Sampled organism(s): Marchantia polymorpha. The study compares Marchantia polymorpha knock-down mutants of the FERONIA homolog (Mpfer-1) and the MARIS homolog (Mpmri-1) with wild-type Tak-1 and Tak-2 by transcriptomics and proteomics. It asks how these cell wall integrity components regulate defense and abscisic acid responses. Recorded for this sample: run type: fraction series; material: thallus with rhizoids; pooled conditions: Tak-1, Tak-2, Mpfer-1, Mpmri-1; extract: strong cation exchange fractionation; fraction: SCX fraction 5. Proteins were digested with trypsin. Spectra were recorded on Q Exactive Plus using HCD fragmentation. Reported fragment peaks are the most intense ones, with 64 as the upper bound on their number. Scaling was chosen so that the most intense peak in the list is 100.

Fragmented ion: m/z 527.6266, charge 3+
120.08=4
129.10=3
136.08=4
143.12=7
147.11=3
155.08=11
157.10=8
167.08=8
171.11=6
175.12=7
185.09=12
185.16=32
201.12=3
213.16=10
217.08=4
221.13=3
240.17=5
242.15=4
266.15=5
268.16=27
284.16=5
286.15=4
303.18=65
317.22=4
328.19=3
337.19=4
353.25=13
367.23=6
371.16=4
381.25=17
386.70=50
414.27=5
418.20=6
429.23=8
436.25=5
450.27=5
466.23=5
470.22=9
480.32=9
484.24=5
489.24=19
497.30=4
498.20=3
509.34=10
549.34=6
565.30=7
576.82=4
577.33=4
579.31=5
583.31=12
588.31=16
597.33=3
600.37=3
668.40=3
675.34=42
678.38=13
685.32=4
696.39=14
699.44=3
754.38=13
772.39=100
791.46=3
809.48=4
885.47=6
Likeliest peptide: VIDTPGLLPSVADQR
How sure: 0.99
Could also be: nothing close
Mods: none
Calculated monoisotopic mass: 1579.8570 Da
Mass error: +0.6 ppm
Matched intensity: 81%
From protein: AIG1-type G domain-containing protein (AXG93_3296s1110, A0A176WM66)
Protein positions: 976-990
Protein's organism: Marchantia polymorpha
Neutral mass: 1579.858 Da
Residues whose order the peaks leave open: V1-I2, P5-G6
Assigned peaks: int(GL-CO) = 143.12; int(PG) = 155.08; int(PS-CO) = 157.10; int(PS-H2O) = 167.08; int(GL) = 171.11; y1 = 175.12; int(PS) = 185.09; a2 = 185.16; b2 = 213.16; int(DT) = 217.08; int(PSV-H2O) = 266.15; int(PGL) = 268.16; int(PSV) = 284.16; y2-NH3 = 286.15; y2 = 303.18; b3 = 328.19; int(DTPG) = 371.16; int(PGLL) = 381.25; y7++ = 386.70; y3 = 418.20; b4 = 429.23; int(PSVAD) = 470.22; y4 = 489.24; b6-H2O = 565.30; y11++ = 576.82; b6 = 583.31; y5 = 588.31; a7 = 668.40; y6 = 675.34; b7-H2O = 678.38; b7 = 696.39; y7-H2O = 754.38; y7 = 772.39; b8-H2O = 791.46; b8 = 809.48; y8 = 885.47